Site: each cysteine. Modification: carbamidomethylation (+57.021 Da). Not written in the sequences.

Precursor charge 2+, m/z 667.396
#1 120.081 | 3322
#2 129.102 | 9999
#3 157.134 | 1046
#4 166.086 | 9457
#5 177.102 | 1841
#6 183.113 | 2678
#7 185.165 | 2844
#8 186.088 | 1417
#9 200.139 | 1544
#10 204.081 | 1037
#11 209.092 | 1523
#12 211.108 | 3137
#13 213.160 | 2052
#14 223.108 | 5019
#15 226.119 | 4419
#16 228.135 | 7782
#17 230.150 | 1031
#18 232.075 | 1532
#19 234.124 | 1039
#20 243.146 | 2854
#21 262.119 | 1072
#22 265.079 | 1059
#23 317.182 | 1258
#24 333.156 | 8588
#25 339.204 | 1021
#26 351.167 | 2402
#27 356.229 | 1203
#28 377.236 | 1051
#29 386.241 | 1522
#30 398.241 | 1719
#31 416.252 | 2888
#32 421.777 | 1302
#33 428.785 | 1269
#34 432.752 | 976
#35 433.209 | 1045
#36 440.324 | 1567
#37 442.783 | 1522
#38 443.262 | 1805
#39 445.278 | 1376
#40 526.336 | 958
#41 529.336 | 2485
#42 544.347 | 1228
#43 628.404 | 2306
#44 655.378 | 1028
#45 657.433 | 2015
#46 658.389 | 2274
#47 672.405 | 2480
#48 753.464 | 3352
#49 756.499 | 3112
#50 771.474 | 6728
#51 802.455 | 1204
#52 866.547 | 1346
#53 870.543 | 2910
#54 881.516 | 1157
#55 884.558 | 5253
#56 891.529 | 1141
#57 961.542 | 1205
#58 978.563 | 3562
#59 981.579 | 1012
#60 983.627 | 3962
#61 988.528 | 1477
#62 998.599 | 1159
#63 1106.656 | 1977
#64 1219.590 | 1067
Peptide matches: {"INKSTKVIVQGF": "secure, 99%"}
Formula: C61H104N16O17 | Calculated mass: 1332.7765 Da | Cleavages seen: 9 of 11 | Source protein: Succinate--CoA ligase [ADP/GDP-forming] subunit alpha, mitochondrial (sucl-2, O02642) | Species: Caenorhabditis elegans | Neutral mass: 1332.777 Da | Specificity: one end was not made by the enzyme
Interpreted peaks: {"y1": 166.086, "y3-H2O": 333.156, "b2": 228.135, "b7": 771.474, "b8": 884.558, "y2": 223.108, "b9": 983.627, "y9": 978.563, "b7-H2O": 753.464, "imm(F)": 120.081, "b2-NH3": 211.108, "internal STKV": 416.252, "internal NK": 243.146, "internal VI-CO": 185.165, "b6": 672.405, "y3": 351.167, "parent-H2O++": 658.389, "internal VI": 213.160, "y10": 1106.656, "b4": 443.262, "internal IVQG": 398.241, "internal KVIV": 440.324, "a2": 200.139, "b7++": 386.241, "b8++": 442.783, "internal QG": 186.088, "internal KSTK": 445.278, "b8-H2O": 866.547, "internal KST": 317.182, "y9-NH3": 961.542, "b3": 356.229, "y8": 891.529, "b7-H2O++": 377.236, "y4-NH3": 433.209, "internal TK": 230.150, "b6-NH3": 655.378, "b3-NH3": 339.204}

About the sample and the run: Derived from Caenorhabditis elegans. Conditions of this sample: strain: syp-4::ha(ie29); gfp::cosa-1(meIs8); genotype: HA-tagged SYP-4, GFP-tagged COSA-1; material: meiotic nuclei from germline; time: young adult (48 hours after L1); medium: peptone-enriched nematode growth medium with E. coli OP50; treatment: bait: anti-HA antibody (SYP-4::HA); extract: anti-HA immunoprecipitation, in-gel digestion. Cleavage enzyme: chymotrypsin.